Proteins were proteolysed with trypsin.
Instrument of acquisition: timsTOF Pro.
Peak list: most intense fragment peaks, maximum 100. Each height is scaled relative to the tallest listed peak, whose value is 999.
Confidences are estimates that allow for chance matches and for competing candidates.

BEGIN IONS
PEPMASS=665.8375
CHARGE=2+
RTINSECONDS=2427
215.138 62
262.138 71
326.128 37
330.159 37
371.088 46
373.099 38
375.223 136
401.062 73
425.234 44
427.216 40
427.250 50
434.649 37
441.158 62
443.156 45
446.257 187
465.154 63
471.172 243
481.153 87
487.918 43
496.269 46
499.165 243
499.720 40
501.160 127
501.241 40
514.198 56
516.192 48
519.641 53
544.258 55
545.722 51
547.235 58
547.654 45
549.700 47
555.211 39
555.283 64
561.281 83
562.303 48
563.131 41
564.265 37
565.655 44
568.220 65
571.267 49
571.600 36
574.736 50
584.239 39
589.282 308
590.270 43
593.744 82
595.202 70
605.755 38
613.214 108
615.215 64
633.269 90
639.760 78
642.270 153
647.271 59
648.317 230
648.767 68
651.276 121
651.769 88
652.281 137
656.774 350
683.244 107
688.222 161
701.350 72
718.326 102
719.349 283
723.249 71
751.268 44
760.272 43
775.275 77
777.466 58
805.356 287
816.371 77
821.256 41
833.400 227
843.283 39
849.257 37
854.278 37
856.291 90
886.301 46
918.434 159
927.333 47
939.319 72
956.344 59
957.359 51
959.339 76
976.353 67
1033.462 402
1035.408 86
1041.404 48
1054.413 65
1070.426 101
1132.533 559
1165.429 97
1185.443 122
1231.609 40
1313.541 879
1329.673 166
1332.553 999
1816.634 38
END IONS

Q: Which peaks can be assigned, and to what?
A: 262.14: y2, 589.28: y5, 718.33: y6, 805.36: y7, 918.43: y8, 1033.46: y9, 1132.53: y10, 1231.61: y11, 571.27: y5-H2O

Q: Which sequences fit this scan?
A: VVVDLSEPTEDK (near certain)

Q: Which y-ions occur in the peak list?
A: y2, y5, y6, y7, y8, y9, y10 and y11.

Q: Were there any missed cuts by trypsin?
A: No missed cleavages.